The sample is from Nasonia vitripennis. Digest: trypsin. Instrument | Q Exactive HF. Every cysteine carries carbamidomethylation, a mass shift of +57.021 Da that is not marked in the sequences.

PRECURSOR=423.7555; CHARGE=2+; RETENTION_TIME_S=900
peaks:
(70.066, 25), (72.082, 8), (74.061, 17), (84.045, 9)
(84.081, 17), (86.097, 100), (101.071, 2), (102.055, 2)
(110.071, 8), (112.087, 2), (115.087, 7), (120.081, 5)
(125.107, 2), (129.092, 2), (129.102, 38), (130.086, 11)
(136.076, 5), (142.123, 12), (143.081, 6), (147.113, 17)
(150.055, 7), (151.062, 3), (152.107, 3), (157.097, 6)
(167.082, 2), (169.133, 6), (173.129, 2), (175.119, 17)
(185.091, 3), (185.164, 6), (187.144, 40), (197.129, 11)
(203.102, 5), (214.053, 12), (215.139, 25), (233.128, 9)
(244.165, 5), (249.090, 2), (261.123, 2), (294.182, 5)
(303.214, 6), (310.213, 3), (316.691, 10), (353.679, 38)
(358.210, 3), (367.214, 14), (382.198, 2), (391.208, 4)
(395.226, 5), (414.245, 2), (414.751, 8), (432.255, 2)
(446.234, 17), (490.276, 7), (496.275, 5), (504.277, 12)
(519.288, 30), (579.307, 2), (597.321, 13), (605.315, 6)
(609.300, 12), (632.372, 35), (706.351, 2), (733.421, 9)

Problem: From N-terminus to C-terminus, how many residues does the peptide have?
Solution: It contains 7 residues.

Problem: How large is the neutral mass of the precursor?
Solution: 845.496 Da, calculated as (m/z − 1.00728) × 2.

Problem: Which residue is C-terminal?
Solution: That is lysine (K).

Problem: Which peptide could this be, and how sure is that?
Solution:
#1 LTLSERK - confident

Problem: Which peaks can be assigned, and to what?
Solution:
mz,ion
147.113,y(1)
303.214,y(2)
432.255,y(3)
519.288,y(4)
632.372,y(5)
316.691,y(5)^2
733.421,y(6)
367.214,y(6)^2
215.139,b(2)
129.102,y(1)-H2O
130.086,y(1)-NH3
414.245,y(3)-H2O
358.210,y(6)-H2O^2
197.129,b(2)-H2O
310.213,b(3)-H2O
187.144,a(2)
414.751,p-H2O^2
74.061,immonium T
84.045,immonium E-H2O
84.081,immonium K-NH3
86.097,immonium L/I
102.055,immonium E
112.087,immonium R-NH3

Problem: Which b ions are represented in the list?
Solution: b2.

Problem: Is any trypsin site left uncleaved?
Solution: 1 missed, following R6.